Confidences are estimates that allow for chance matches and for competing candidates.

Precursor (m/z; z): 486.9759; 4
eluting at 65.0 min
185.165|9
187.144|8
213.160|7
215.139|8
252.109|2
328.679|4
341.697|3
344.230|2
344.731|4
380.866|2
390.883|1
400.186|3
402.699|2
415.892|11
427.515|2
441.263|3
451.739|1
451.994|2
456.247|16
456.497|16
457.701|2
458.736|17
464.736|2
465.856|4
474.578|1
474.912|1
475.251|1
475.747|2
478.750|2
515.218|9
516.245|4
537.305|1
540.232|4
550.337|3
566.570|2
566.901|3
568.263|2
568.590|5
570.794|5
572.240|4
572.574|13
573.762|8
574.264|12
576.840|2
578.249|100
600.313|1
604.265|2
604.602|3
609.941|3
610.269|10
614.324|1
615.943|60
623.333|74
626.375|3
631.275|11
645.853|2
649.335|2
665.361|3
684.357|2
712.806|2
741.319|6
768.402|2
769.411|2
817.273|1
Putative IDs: {"VLNHGYDDDNHDYIVR": "confident, 99%"}
Mods: none | Formula: C84H121N25O29 | Bond coverage: 12 of 15 | Source protein: Dual specificity tyrosine-phosphorylation-regulated kinase 1B (Dyrk1b, Q9Z188) | Taxon: Mus musculus | Measured neutral mass: 1943.874 Da | Residues whose order the peaks leave open: Y13-R16
Identified fragments:
y4 550.337
y5 665.361
y7++ 458.736
y8++ 516.245
y9++ 573.762
y10++ 631.275
y11++ 712.806
y12++ 741.319
y13+++ 540.232
y14+++ 578.249
y15+++ 615.943
b2 213.160
b7++ 400.186
b8++ 457.701
b9++ 515.218
b10++ 572.240
b11+++ 427.515
b12+++ 465.856
a2 185.165
internal NH 252.109

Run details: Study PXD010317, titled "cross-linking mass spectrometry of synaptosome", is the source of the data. The sample was taken from Mus musculus. Sample conditions: run type: fraction series; strain: C57BL/6; material: hippocampus; extract: synaptosome fraction; treatment: DSSO cross-linking; fraction: SCX fraction 19. The proteins had been digested by trypsin. Fragmentation by CID; spectra measured on LTQ Orbitrap Elite.